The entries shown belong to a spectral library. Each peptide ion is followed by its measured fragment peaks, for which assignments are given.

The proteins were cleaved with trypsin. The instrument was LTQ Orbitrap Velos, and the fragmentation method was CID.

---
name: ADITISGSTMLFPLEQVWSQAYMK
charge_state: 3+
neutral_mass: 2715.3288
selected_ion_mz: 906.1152
mz_array: [272.1719, 371.2391, 441.2152, 484.3238, 496.2780, 502.2614, 512.2527, 514.2863, 555.3596, 567.3126, 601.3179, 626.3996, 640.3091, 686.3683, 714.3852, 727.3447, 740.3676, 785.4453, 787.3782, 793.8974, 813.9009, 828.4010, 863.9333, 870.4378, 875.4097, 875.9084, 888.4440, 927.5333, 935.9573, 936.4628, 959.4536, 977.4633, 986.4918, 1012.4793, 1026.6117, 1030.0085, 1039.5121, 1058.5155, 1072.5332, 1081.0543, 1090.5432, 1093.5289, 1102.0330, 1125.6659, 1138.5663, 1140.0549, 1140.5540, 1158.5721, 1167.6304, 1209.0962, 1209.5997, 1211.5836, 1219.6013, 1220.5990, 1237.6122, 1238.5994, 1256.6721, 1277.6069, 1285.6074, 1286.1144, 1327.7128, 1422.7822, 1440.7892, 1539.8549]
intensity_array: [19, 63, 22, 20, 23, 14, 20, 16, 60, 11, 12, 27, 16, 12, 18, 51, 77, 13, 19, 14, 100, 13, 15, 26, 11, 39, 11, 12, 11, 16, 10, 12, 14, 14, 10, 18, 16, 48, 26, 13, 68, 13, 78, 29, 37, 11, 20, 17, 14, 11, 17, 14, 28, 54, 42, 26, 26, 10, 20, 38, 15, 16, 60, 62]
annotation: [null, null, "y(3)+", null, "b(5)-H2O+", null, "y(4)+", "b(5)+", null, "int PLEQV", "b(6)+", null, "y(5)+", null, null, "y(6)+", "y(12)++", null, null, null, "y(13)++", "b(9)-H2O+", null, "y(14)++", null, null, null, null, "y(15)++", "y(15)++ isotope", "b(10)-H2O+", "b(10)+", "y(16)++", "y(8)+", null, "y(17)++", null, "y(18)++", "b(11)-H2O+", null, "b(11)+", "y(19)-NH3++", "y(19)++", null, null, null, "y(9)+", "y(20)++", null, "y(21)++", "y(21)++ isotope", null, "b(12)-H2O+", null, "b(12)+", null, null, null, null, null, null, null, null, null]
How sure: 99%

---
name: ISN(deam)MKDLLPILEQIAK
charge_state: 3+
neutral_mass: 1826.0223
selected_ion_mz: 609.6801
mz_array: [246.1555, 355.0692, 359.2382, 439.3272, 444.7459, 456.2808, 458.7432, 465.2121, 470.2973, 507.2696, 511.2819, 517.3242, 526.3279, 548.9781, 549.3130, 549.8065, 563.8123, 575.8627, 585.2949, 586.6722, 588.3361, 589.3322, 592.8253, 597.3459, 598.3375, 600.3448, 640.7737, 657.6995, 661.9255, 673.3605, 683.8736, 692.8813, 693.3794, 697.3157, 700.7148, 701.4182, 709.3729, 720.9178, 726.4466, 730.9064, 732.9266, 733.4229, 738.4077, 749.4175, 766.4188, 771.3873, 772.4299, 776.9707, 789.4661, 794.9307, 796.9626, 797.4578, 803.3951, 805.4488, 805.9607, 813.9576, 822.9644, 823.4653, 824.9825, 840.9641, 841.4736, 911.5541, 915.4973, 916.4789]
intensity_array: [9, 32, 3, 7, 6, 100, 9, 3, 3, 8, 3, 10, 10, 6, 6, 4, 8, 18, 4, 20, 8, 4, 3, 5, 5, 3, 30, 6, 5, 7, 4, 6, 7, 6, 8, 10, 3, 5, 6, 3, 5, 6, 12, 4, 6, 3, 10, 13, 15, 4, 5, 7, 7, 4, 15, 4, 9, 10, 8, 10, 12, 16, 4, 42]
annotation: [null, null, null, null, null, "y(8)++", "b(8)++", null, "int KDLL", "b(9)++", null, null, null, null, null, null, "b(10)++", null, null, null, "y(5)+", null, null, null, null, null, null, null, null, null, null, null, null, null, null, "y(6)+", null, null, null, null, null, null, null, null, null, null, null, null, null, null, null, null, "b(7)+", "b(14)++", null, "y(14)++", null, null, null, "b(15)++", null, "y(8)+", null, "b(8)+"]
How sure: 90%

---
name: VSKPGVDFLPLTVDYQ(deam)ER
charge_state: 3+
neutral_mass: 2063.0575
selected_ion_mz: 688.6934
mz_array: [216.1338, 304.1613, 315.2013, 433.2025, 456.2054, 458.2678, 463.2604, 472.2658, 498.2974, 516.2490, 520.7943, 525.3393, 543.3252, 552.2719, 561.2765, 563.3380, 568.3405, 568.8294, 577.3340, 596.2670, 617.8227, 618.8553, 625.9890, 627.8578, 629.3275, 631.3429, 641.3541, 648.8667, 668.0039, 668.3061, 668.3978, 668.8881, 673.3320, 675.7071, 711.2919, 725.4510, 728.3966, 734.9043, 759.4143, 807.8869, 809.3826, 810.3607, 815.4298, 817.0544, 830.4369, 837.9230, 854.7550, 864.4307, 875.4346, 880.9556, 910.4759, 911.4047, 920.9759, 934.5004, 935.4680, 938.4728, 938.9772, 939.4504, 943.5228, 945.9752, 1024.4924, 1103.5270, 1121.5485, 1153.6685]
intensity_array: [3, 4, 3, 3, 2, 11, 5, 12, 4, 2, 3, 2, 6, 17, 100, 3, 4, 2, 9, 10, 4, 5, 11, 10, 13, 2, 4, 8, 3, 2, 6, 6, 2, 2, 33, 3, 5, 10, 6, 4, 2, 20, 3, 3, 6, 2, 5, 8, 7, 2, 3, 18, 4, 2, 2, 4, 6, 2, 50, 2, 3, 5, 26, 2]
annotation: ["int SK", "y(2)+", "b(3)+", "y(3)+", "y(7)++", null, "b(9)-H2O++", "b(9)++", null, null, "b(10)++", null, null, "y(9)-H2O++", "y(9)++", null, "b(6)+", null, "b(11)++", "y(4)+", "y(10)++", "b(12)-H2O++", null, "b(12)++", "int PGVDFL", null, null, null, null, null, null, null, null, null, "y(5)+", null, null, "b(14)++", null, null, null, "y(6)+", null, null, "b(8)+", null, null, null, "y(15)++", "b(16)++", null, "y(7)+", null, null, null, null, null, null, "b(9)+", null, "y(8)+", "y(9)-H2O+", "y(9)+", "b(11)+"]
How sure: 99%